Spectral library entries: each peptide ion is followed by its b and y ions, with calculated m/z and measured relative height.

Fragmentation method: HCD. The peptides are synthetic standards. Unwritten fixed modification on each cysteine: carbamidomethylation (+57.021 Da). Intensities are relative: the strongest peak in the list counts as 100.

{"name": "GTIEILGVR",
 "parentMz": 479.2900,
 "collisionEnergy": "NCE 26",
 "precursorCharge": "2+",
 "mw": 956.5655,
 "ms2": [[799.504,26,"y7"],[686.420,100,"y6"],[627.371,2,"b6"],[557.377,77,"y5"],[514.287,9,"b5"],[444.293,65,"y4"],[401.203,19,"b4"],[400.255,14,"y7²⁺"],[331.209,55,"y3"],[279.192,1,"y5²⁺"],[274.187,4,"y2"],[272.160,4,"b3"],[175.119,8,"y1"],[159.076,9,"b2"]]}

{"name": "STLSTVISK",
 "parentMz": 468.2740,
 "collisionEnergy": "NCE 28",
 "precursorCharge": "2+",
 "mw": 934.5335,
 "ms2": [[848.509,3,"y8"],[747.461,100,"y7"],[634.377,100,"y6"],[547.345,20,"y5"],[446.297,7,"y4"],[424.758,2,"y8²⁺"],[389.203,2,"b4"],[374.234,5,"y7²⁺"],[347.229,14,"y3"],[302.171,3,"b3"],[234.145,17,"y2"],[189.087,41,"b2"],[147.113,4,"y1"]]}

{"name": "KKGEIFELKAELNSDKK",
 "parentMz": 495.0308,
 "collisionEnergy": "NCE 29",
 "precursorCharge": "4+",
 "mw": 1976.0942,
 "ms2": [[904.473,8,"y8"],[851.954,4,"b15²⁺"],[833.436,4,"y7"],[832.456,4,"b7"],[711.385,20,"y12²⁺"],[704.394,8,"y6"],[703.414,8,"b6"],[693.903,16,"b12²⁺"],[637.851,44,"y11²⁺"],[637.361,28,"b11²⁺"],[617.007,24,"y16³⁺"],[591.310,16,"y5"],[574.309,8,"y15³⁺"],[573.330,24,"y10²⁺"],[556.345,16,"b5"],[537.321,4,"b9²⁺"],[516.788,12,"y9²⁺"],[512.287,4,"y13³⁺"],[477.267,20,"y4"],[474.593,8,"y12³⁺"],[452.740,4,"y8²⁺"],[443.261,8,"b4"],[416.732,4,"b7²⁺"],[382.556,8,"y10³⁺"],[352.701,4,"y6²⁺"],[352.211,4,"b6²⁺"],[296.158,4,"y5²⁺"],[275.208,20,"y2"],[257.197,4,"b2"],[147.113,32,"y1"],[138.108,8,"y2²⁺"],[129.102,100,"b2²⁺"]]}

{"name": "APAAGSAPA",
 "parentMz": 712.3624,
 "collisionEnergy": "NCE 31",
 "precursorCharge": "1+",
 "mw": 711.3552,
 "ms2": [[526.262,100,"b7"],[455.225,59,"b6"],[368.193,21,"b5"],[311.171,22,"b4"],[258.145,18,"y3"],[240.134,72,"b3"],[187.108,69,"y2"],[169.097,17,"b2"]]}

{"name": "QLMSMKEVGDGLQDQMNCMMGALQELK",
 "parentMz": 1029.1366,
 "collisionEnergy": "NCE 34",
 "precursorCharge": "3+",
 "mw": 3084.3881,
 "ms2": [[1668.721,5,"y14"],[1532.708,4,"b14"],[1425.636,12,"y12"],[1294.595,33,"y11"],[1289.623,6,"b12"],[1180.552,26,"y10"],[1176.539,10,"b11"],[1119.517,7,"b10"],[1020.522,40,"y9"],[1004.490,7,"b9"],[947.469,14,"b8"],[889.481,61,"y8"],[848.400,15,"b7"],[766.858,5,"b14²⁺"],[758.441,100,"y7"],[719.358,4,"b6"],[701.419,21,"y6"],[630.382,53,"y5"],[591.263,6,"b5"],[560.262,3,"b10²⁺"],[517.298,52,"y4"],[460.222,7,"b4"],[389.239,31,"y3"],[373.190,30,"b3"],[260.197,49,"y2"],[242.150,80,"b2"],[147.113,38,"y1"]]}

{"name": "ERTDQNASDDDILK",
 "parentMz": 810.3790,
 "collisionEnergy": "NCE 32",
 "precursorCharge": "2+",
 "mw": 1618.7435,
 "ms2": [[1473.645,14,"b13"],[1360.561,29,"b12"],[1334.607,2,"y12"],[1247.477,100,"b11"],[1132.450,14,"b10"],[1118.532,3,"y10"],[1017.423,16,"b9"],[990.474,2,"y9"],[902.396,7,"b8"],[876.431,2,"y8"],[815.364,14,"b7"],[805.394,4,"y7"],[745.858,6,"y13²⁺"],[744.327,10,"b6"],[718.362,2,"y6"],[680.784,1,"b12²⁺"],[630.284,4,"b5"],[624.242,11,"b11²⁺"],[603.335,8,"y5"],[566.729,2,"b10²⁺"],[502.226,21,"b4"],[488.308,9,"y4"],[451.702,1,"b8²⁺"],[408.186,2,"b7²⁺"],[373.281,11,"y3"],[286.151,4,"b2"],[260.197,40,"y2"],[147.113,34,"y1"]]}

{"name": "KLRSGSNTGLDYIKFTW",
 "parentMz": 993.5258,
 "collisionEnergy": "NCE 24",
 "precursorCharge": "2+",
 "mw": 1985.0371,
 "ms2": [[1405.743,9,"b13"],[1292.659,4,"b12"],[1129.596,22,"b11"],[1014.569,5,"b10"],[972.483,3,"y7"],[929.478,5,"y16²⁺"],[891.481,99,"b16²⁺"],[872.936,2,"y15²⁺"],[857.456,16,"y6"],[844.464,2,"b8"],[840.957,100,"b15²⁺"],[767.423,54,"b14²⁺"],[743.416,2,"b7"],[703.375,23,"b13²⁺"],[694.392,5,"y5"],[646.833,16,"b12²⁺"],[581.308,27,"y4"],[565.302,4,"b11²⁺"],[453.213,4,"y3"],[398.287,3,"b3"],[306.145,4,"y2"],[242.186,2,"b2"],[205.097,4,"y1"]]}

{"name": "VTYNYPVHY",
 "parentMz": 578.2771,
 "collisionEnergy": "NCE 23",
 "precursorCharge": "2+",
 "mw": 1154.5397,
 "ms2": [[1056.479,24,"y8"],[955.431,100,"y7"],[837.414,1,"b7"],[792.367,45,"y6"],[678.325,33,"y5"],[641.293,10,"b5"],[528.743,20,"y8²⁺"],[515.261,54,"y4"],[487.740,5,"b8²⁺"],[478.230,44,"b4"],[418.208,2,"y3"],[364.187,2,"b3"],[319.140,10,"y2"],[201.123,48,"b2"],[182.081,2,"y1"]]}

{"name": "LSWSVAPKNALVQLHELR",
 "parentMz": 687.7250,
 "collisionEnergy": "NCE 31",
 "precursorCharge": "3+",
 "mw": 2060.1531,
 "ms2": [[1417.827,10,"y12"],[1192.680,23,"y10"],[1167.652,8,"b11"],[1078.637,12,"y9"],[1054.568,12,"b10"],[1007.600,18,"y8"],[974.542,21,"y17²⁺"],[931.026,30,"y16²⁺"],[894.516,44,"y7"],[837.986,62,"y15²⁺"],[795.447,63,"y6"],[794.470,30,"y14²⁺"],[744.936,72,"y13²⁺"],[709.417,100,"y12²⁺"],[667.389,38,"y5"],[660.891,13,"y11²⁺"],[644.340,4,"b6"],[554.305,50,"y4"],[474.235,11,"b4"],[447.761,14,"y7²⁺"],[417.246,13,"y3"],[398.227,5,"y6²⁺"],[334.198,8,"y5²⁺"],[288.203,23,"y2"],[277.656,11,"y4²⁺"],[201.123,20,"b2"],[175.119,17,"y1"]]}

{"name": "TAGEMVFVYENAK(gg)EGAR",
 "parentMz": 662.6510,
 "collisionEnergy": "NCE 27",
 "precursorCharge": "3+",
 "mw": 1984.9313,
 "ms2": [[1496.749,4,"y12"],[1397.681,33,"y11"],[1250.612,41,"y10"],[1151.544,100,"y9"],[988.481,52,"y8"],[942.949,6,"y16²⁺"],[907.431,38,"y15²⁺"],[878.920,2,"y14²⁺"],[859.438,51,"y7"],[835.402,9,"b8"],[814.398,15,"y13²⁺"],[748.878,21,"y12²⁺"],[745.395,22,"y6"],[736.333,10,"b7"],[699.344,46,"y11²⁺"],[674.358,27,"y5"],[625.810,18,"y10²⁺"],[589.265,10,"b6"],[576.276,33,"y9²⁺"],[494.744,4,"y8²⁺"],[490.197,8,"b5"],[432.220,28,"y4"],[430.223,7,"y7²⁺"],[373.201,4,"y6²⁺"],[359.156,19,"b4"],[337.683,3,"y5²⁺"],[303.178,19,"y3"],[246.156,3,"y2"],[230.114,19,"b3"],[175.119,10,"y1"],[173.092,66,"b2"]]}

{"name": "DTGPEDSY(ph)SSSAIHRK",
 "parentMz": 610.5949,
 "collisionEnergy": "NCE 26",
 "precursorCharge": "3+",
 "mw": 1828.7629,
 "ms2": [[807.351,100,"y14²⁺"],[778.841,43,"y13²⁺"],[730.314,12,"y12²⁺"],[665.793,24,"y11²⁺"],[624.394,1,"y5"],[608.280,12,"y10²⁺"],[564.763,3,"y9²⁺"],[553.357,2,"y4"],[440.273,3,"y3"],[277.182,1,"y4²⁺"],[274.103,1,"b3"],[217.082,15,"b2"]]}